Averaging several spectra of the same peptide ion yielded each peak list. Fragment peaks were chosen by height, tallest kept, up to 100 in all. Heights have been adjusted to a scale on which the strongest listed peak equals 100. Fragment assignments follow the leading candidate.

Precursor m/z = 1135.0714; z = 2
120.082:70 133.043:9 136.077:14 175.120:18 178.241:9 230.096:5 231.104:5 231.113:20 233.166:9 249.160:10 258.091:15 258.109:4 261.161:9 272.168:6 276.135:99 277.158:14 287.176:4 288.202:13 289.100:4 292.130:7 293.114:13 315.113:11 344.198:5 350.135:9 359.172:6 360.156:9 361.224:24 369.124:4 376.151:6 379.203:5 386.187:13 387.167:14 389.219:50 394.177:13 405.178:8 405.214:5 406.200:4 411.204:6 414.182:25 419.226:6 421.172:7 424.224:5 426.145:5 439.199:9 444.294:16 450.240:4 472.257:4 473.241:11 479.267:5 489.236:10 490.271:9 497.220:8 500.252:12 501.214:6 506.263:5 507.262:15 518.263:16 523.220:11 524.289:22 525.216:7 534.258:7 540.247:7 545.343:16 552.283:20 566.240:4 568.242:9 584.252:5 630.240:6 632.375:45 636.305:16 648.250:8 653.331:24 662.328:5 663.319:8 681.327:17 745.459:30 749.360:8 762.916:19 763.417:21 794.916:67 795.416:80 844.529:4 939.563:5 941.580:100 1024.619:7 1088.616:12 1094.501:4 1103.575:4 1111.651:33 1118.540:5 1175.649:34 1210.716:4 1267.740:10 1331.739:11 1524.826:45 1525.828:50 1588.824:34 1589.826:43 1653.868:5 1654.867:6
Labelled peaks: 120.082 (imm(F)), 133.043 (imm(C(cam))), 136.077 (imm(Y)), 175.120 (y1+), 230.096 (internal PC(cam)-CO), 233.166 (internal FL-CO), 249.160 (internal LY-CO), 258.091 (internal PC(cam)), 261.161 (internal FL), 276.135 (b3+), 277.158 (internal LY), 288.202 (y2+), 293.114 (internal YE), 315.113 (internal PC(cam)G), 361.224 (a4+), 389.219 (b4+), 406.200 (internal LYE), 414.182 (internal PC(cam)GV), 424.224 (internal FLY), 444.294 (y4+), 501.214 (internal PC(cam)GVS), 524.289 (a5+), 545.343 (y5+), 552.283 (b5+), 632.375 (y6+), 648.250 (internal PC(cam)GVSM(ox)), 653.331 (a6+), 663.319 (b6-H2O+), 681.327 (b6+), 745.459 (y7+), 762.916 (y15-CH4SO++), 763.417 (y15-CH4SO++ M+1), 794.916 (y15++), 795.416 (y15++ M+1), 844.529 (y8+), 941.580 (y9+), 1024.619 (y10-CH4SO+), 1088.616 (y10+), 1094.501 (b10+), 1111.651 (y11-CH4SO+), 1175.649 (y11+), 1210.716 (y12-CH4SO+), 1267.740 (y13-CH4SO+), 1331.739 (y13+), 1524.826 (y15-CH4SO+), 1525.828 (y15-CH4SO+ M+1), 1588.824 (y15+), 1589.826 (y15+ M+1), 1653.868 (y16-CH4SO+), 1654.867 (y16-CH4SO+ M+1)
Assignment: GAFLYEPC(cam)GVSM(ox)PVLSTGVLR
Assignment confidence: 0.99
Modifications: carbamidomethylation on C8 and oxidation on M12
Formula: C101H161N25O30S2
Intensity explained: 76%

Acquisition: Origin (species): Homo sapiens. The fragmentation method was HCD.